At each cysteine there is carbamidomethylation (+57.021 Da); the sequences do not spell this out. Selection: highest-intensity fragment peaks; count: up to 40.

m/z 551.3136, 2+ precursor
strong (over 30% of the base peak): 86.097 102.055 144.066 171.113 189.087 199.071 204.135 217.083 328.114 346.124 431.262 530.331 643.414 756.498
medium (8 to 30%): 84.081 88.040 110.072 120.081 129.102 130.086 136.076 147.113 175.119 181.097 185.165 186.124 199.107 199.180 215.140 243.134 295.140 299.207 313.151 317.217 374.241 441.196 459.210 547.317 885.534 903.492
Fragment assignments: 147.113 y1 +K, 204.135 y2 +G, 317.217 y3 +L, 374.241 y4 +G, 431.262 y5 +G, 530.331 y6 +V, 643.414 y7 +I, 756.498 y8 +L, 885.534 y9 +E, 217.083 b2 +DT, 346.124 b3 +E, 459.210 b4 +L, 129.102 y1-H2O, 130.086 y1-NH3, 186.124 y2-H2O, 299.207 y3-H2O, 199.071 b2-H2O, 328.114 b3-H2O, 441.196 b4-H2O, 88.040 a1, 189.087 a2, 171.113 internal GL, 215.140 internal EL-CO, 243.134 internal EL, 84.081 K-NH3 immonium, 86.097 L/I immonium, 102.055 E immonium
Interpretation: DTELIVGGLGK (99%)
Calculated monoisotopic mass: 1100.6077 Da; Intensity explained: 83%; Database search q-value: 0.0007; Observed mass: 1100.613 Da; Stretches of unproven order: D1-T2

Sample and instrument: The study covers Caenorhabditis elegans and Homo sapiens. Protease: trypsin. MS instrument: Q Exactive HF | fragmentation: HCD.